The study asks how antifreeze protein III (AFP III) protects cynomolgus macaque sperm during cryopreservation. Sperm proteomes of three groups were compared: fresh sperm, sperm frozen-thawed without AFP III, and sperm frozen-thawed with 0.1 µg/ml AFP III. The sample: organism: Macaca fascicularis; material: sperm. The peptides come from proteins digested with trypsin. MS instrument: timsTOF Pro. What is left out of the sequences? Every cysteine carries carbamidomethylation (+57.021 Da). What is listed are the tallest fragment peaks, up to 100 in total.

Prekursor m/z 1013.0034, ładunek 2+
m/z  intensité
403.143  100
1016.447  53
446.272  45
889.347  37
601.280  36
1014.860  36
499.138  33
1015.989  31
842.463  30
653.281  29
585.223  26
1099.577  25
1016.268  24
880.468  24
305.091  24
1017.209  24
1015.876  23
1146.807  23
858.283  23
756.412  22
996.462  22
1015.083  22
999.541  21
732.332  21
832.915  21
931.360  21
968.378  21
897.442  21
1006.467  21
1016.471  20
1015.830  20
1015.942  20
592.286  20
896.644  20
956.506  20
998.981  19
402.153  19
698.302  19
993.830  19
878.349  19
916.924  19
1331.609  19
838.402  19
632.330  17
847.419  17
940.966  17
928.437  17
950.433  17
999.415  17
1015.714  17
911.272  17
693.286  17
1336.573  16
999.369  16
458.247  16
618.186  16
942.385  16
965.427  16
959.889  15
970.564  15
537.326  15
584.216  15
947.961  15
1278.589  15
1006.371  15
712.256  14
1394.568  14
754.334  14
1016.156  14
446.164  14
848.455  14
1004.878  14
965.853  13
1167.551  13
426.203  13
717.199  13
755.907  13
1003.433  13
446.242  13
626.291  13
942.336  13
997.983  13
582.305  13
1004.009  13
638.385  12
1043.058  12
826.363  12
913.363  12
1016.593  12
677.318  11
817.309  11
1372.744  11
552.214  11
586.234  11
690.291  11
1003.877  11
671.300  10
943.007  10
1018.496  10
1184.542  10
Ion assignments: -
Rank 1: unidentified
Precursor neutral mass: 2023.992 Da